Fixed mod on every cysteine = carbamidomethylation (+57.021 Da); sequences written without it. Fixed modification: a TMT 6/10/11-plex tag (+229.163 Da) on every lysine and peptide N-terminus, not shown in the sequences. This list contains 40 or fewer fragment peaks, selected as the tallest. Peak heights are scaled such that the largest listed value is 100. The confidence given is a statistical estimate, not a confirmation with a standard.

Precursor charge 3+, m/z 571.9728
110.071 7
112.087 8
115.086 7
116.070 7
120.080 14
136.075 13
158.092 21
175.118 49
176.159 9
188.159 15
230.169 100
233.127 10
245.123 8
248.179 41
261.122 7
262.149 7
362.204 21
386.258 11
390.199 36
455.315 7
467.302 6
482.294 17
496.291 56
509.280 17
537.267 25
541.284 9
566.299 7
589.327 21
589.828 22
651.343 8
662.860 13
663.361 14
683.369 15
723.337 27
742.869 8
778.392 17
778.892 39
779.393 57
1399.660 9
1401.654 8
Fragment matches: {"y1": 175.118, "y2": 262.149, "y6": 723.337, "y8^2": 589.327, "y9^2": 662.860, "b1": 390.199, "b2": 537.267, "b4^2": 496.291, "b7^2": 683.369, "y1-NH3": 158.092, "y2-NH3": 245.123, "a1": 362.204, "precursor-NH3^3": 566.299, "internal PY-CO": 233.127, "internal PY": 261.122, "internal PK": 455.315, "imm. R-NH3": 112.087, "imm. F": 120.080, "imm. Y": 136.075, "intact tag": 230.169, "y8^2+i": 589.828, "y9^2+i": 663.361}
Best match: CFPKPYNSSR
Conf.: firm, 99%
Next best: n/a
Elemental formula: C71[13C]8H122N18[15N]2O20S; Mass error: -6.3 ppm; Matched intensity: 63%; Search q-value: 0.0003; From protein: E3 ubiquitin-protein ligase RNF213 (Rnf213, E9Q555); Protein's organism: Mus musculus; Measured neutral mass: 1712.897 Da

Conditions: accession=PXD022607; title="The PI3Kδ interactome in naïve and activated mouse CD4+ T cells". Sample organism: Mus musculus. Experimental condition: material: CD4+ T cell blasts; extract: streptavidin affinity purification; mixed: p110δ-AviTag vs control pull-down, unstimulated vs TCR-stimulated. The protease here was trypsin. Fragmentation: HCD; instrument: Q Exactive Plus.